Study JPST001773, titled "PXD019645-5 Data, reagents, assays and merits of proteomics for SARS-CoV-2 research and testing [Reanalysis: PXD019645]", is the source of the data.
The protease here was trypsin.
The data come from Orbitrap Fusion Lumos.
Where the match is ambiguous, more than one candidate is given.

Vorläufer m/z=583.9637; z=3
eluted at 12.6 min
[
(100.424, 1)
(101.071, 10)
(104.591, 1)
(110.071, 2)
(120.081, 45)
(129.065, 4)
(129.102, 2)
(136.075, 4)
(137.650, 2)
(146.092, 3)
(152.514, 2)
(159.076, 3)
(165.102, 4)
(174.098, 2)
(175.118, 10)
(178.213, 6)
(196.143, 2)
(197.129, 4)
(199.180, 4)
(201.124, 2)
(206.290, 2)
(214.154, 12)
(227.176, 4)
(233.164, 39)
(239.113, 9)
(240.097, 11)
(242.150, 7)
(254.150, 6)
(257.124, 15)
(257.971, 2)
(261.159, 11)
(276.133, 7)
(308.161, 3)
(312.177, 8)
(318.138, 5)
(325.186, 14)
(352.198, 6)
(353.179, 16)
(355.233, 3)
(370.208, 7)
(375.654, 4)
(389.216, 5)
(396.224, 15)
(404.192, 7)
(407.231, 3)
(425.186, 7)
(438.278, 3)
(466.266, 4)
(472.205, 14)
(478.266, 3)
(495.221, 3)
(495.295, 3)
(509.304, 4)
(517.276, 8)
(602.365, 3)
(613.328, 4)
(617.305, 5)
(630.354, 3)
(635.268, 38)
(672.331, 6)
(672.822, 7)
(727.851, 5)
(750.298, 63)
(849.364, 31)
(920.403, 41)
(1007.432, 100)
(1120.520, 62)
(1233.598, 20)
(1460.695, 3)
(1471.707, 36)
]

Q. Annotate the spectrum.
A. 175.118 is y1, 312.177 is y2, 472.205 is y3, 635.268 is y4, 318.138 is y4 2+, 750.298 is y5, 375.654 is y5 2+, 849.364 is y6, 425.186 is y6 2+, 920.403 is y7, 1007.432 is y8, 1120.520 is y9, 1233.598 is y10, 617.305 is y10 2+, 261.159 is b2, 389.216 is b3, 517.276 is b4, 630.354 is b5, 672.331 is y11-H2O 2+, 672.822 is y11-NH3 2+, 1471.707 is y12-H2O, 613.328 is b5-NH3, 233.164 is a2, 602.365 is a5, 159.076 is int. SA, 199.180 is int. IL-CO, 201.124 is int. LS, 214.154 is int. QI-CO, 227.176 is int. IL, 242.150 is int. QI, 257.124 is int. QQ, 276.133 is int. FQ, 355.233 is int. QIL, 370.208 is int. QQI, 404.192 is int. FQQ, 101.071 is Imm-Q, 110.071 is Imm-H, 120.081 is Imm-F, 136.075 is Imm-Y

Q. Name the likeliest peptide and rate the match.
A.
1. LFQQILSAVDYC[Carbamidomethyl]HR	99%

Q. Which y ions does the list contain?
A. y1, y2, y3, y4, y5, y6, y7, y8, y9 and y10.

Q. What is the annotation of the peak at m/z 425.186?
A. Peak at m/z 425.186, assigned y6 2+: the last 6 residues (VDYCHR), charge 2+.

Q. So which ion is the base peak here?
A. m/z 1007.432 is assigned as y8, that is, the last 8 residues (SAVDYCHR), charge 1+.

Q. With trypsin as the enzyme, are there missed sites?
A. Zero missed sites.